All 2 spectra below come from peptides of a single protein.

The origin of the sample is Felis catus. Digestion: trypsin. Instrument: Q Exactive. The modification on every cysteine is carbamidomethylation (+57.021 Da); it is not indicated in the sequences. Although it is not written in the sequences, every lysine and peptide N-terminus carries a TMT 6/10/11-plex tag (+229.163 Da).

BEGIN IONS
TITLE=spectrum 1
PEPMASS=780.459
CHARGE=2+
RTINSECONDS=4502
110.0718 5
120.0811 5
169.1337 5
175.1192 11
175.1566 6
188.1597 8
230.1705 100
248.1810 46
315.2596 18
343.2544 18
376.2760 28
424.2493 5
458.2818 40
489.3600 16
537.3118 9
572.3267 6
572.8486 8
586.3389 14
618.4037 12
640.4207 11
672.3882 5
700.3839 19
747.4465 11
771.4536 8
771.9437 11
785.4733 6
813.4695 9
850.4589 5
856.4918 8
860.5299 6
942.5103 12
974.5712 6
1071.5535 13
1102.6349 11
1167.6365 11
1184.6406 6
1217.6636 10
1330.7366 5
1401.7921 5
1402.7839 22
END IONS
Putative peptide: IDQNIEELK
Confidence: very high, 99%
Peak assignments: intact tag at 230.17; a(1) at 315.26; b(1) at 343.25; y(1) at 376.28; b(2) at 458.28; y(2) at 489.36; b(3) at 586.34; y(3) at 618.40; a(4) at 672.39; b(4) at 700.38; y(4) at 747.45; prec-H2O(2+) at 771.45; prec-NH3(2+) at 771.94; a(5) at 785.47; b(5) at 813.47; y(5) at 860.53; b(6) at 942.51; y(6) at 974.57; b(7) at 1071.55; y(7) at 1102.63; b(8) at 1184.64; y(8) at 1217.66

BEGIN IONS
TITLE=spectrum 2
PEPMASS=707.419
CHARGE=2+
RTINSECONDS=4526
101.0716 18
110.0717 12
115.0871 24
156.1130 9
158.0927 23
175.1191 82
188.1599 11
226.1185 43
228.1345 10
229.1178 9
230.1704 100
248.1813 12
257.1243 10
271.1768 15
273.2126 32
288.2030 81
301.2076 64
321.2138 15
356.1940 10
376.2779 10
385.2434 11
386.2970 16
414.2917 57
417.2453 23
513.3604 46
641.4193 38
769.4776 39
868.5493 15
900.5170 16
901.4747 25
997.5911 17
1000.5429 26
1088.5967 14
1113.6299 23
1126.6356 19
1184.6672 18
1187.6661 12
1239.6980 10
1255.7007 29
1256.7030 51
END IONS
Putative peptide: ALVQQVEELR
Confidence: very high, 99%
Peak assignments: immonium Q at 101.07; y(1)-NH3 at 158.09; y(1) at 175.12; int(VQ) at 228.13; int(VE) at 229.12; intact tag at 230.17; int(QQ) at 257.12; y(2)-NH3 at 271.18; a(1) at 273.21; y(2) at 288.20; b(1) at 301.21; int(VQQ) at 356.19; a(2) at 386.30; b(2) at 414.29; y(3) at 417.25; b(3) at 513.36; b(4) at 641.42; b(5) at 769.48; b(6) at 868.55; y(7) at 901.47; b(7) at 997.59; y(8) at 1000.54; y(9) at 1113.63; b(8) at 1126.64

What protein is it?
Apolipoprotein A-IV (APOA4, M3W955).

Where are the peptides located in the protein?
IDQNIEELK (190-198), ALVQQVEELR (317-326).

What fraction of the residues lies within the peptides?
19/382 residues (5%).